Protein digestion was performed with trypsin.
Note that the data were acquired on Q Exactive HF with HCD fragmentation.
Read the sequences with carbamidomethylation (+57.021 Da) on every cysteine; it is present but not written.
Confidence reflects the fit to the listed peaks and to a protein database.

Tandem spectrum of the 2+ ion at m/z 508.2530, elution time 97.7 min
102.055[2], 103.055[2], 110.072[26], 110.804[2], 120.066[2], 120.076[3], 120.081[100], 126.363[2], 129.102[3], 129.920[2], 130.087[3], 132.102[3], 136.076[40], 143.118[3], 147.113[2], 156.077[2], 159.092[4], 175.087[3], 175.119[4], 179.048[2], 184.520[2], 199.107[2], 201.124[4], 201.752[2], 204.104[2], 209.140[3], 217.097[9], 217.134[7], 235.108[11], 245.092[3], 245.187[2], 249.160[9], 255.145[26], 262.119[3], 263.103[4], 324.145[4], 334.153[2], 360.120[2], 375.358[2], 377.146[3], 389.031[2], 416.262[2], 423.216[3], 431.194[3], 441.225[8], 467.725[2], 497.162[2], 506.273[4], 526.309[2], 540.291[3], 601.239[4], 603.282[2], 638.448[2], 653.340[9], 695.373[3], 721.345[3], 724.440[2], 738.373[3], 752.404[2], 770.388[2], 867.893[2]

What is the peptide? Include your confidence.
FNDVVWHV
Estimated confidence: 0.98
Other candidates: -

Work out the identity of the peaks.
- 110.072: immonium H
- 120.081: immonium F
- 159.092: immonium W
- 245.092: b2-NH3
- 255.145: y2
- 262.119: b2
- 324.145: int. WH
- 360.120: b3-NH3
- 377.146: b3
- 423.216: y3-H2O
- 441.225: y3
- 540.291: y4

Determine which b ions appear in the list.
b2 and b3.

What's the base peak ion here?
The ion observed at m/z 120.081 is immonium F. It represents the immonium ion of phenylalanine.

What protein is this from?
Protein SEC13 homolog (SEC13, P55735), residues 261 to 268.